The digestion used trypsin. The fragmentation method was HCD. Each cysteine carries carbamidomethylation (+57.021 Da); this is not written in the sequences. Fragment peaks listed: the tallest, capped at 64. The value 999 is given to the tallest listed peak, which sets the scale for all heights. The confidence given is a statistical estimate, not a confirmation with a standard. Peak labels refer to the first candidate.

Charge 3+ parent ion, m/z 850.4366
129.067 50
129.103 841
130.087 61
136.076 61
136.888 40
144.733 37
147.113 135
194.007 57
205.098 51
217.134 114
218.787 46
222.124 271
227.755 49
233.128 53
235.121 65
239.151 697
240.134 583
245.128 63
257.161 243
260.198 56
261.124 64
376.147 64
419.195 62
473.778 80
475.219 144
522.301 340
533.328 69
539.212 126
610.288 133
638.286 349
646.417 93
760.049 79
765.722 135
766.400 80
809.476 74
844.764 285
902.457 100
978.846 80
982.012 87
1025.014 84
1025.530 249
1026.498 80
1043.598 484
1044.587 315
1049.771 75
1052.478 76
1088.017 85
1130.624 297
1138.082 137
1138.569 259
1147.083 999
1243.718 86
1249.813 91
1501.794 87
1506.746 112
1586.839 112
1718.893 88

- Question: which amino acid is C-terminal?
  Lysine, written K.

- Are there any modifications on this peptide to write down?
  No.

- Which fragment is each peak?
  {"y1 +K": 147.113, "y2 +I": 260.198, "y5 +SSV": 533.328, "y6 +L": 646.417, "y7 +Y": 809.476, "y8²⁺ +H": 473.778, "y9 +P": 1043.598, "y9²⁺": 522.301, "y10 +S": 1130.624, "y11 +L": 1243.718, "y14 +NGS": 1501.794, "y17²⁺ +SSQ": 902.457, "y20²⁺ +SSA": 1025.014, "y22²⁺ +PF": 1147.083, "b2 +KQ": 257.161, "b12²⁺": 610.288, "b15 +SLS": 1506.746, "y1-H2O": 129.103, "y1-NH3": 130.087, "y22-H2O²⁺": 1138.082, "y22-NH3²⁺": 1138.569, "b2-H2O": 239.151, "b2-NH3": 240.134, "prec-NH3³⁺": 844.764, "int(PF-CO)": 217.134, "int(PH)": 235.121, "int(PF)": 245.128, "int(PFSS)": 419.195, "imm(Y)": 136.076}

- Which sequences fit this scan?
  KQPFSSASSQNGSLSPHYLSSVIK [secure, 99%]

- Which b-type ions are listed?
  b2, b12 and b15.

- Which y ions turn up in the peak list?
  y1, y2, y5, y6, y7, y8, y9, y10, y11, y14, y17, y20 and y22.

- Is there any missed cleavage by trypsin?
  Number missed: 1, directly after K1.